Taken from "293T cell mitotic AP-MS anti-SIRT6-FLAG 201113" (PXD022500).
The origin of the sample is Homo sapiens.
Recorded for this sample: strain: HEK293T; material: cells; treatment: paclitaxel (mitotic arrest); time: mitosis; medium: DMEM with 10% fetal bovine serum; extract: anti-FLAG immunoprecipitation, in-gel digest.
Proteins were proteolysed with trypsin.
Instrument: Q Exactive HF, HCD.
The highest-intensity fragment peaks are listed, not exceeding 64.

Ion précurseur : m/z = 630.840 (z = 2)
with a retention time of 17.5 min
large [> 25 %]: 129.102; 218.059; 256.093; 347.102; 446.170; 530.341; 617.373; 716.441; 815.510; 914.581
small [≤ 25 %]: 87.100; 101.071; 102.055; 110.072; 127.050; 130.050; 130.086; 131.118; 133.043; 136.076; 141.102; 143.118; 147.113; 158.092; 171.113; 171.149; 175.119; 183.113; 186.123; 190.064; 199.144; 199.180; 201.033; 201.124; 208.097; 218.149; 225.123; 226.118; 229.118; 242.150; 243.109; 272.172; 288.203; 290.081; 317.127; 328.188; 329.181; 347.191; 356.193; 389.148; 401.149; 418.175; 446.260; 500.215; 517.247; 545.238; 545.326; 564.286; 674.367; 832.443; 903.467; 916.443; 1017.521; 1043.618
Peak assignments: 175.12 -> y(1); 288.20 -> y(2); 530.34 -> y(4); 617.37 -> y(5); 716.44 -> y(6); 815.51 -> y(7); 914.58 -> y(8); 1043.62 -> y(9); 218.06 -> b(2); 347.10 -> b(3); 446.17 -> b(4); 545.24 -> b(5); 158.09 -> y(1)-NH3; 190.06 -> a(2); 418.18 -> a(4); 517.25 -> a(5); 171.15 -> int VV-CO; 199.14 -> int VV; 201.12 -> int EV-CO; 229.12 -> int EV; 290.08 -> int C[+57.0215]E; 328.19 -> int EVV; 389.15 -> int C[+57.0215]EV; 102.06 -> Imm-E; 133.04 -> Imm-C(cam)
Candidate: GC[+57.0215]EVVVSGK[+57.0215]LR - 0.75
Precursor neutral mass: 1259.665 Da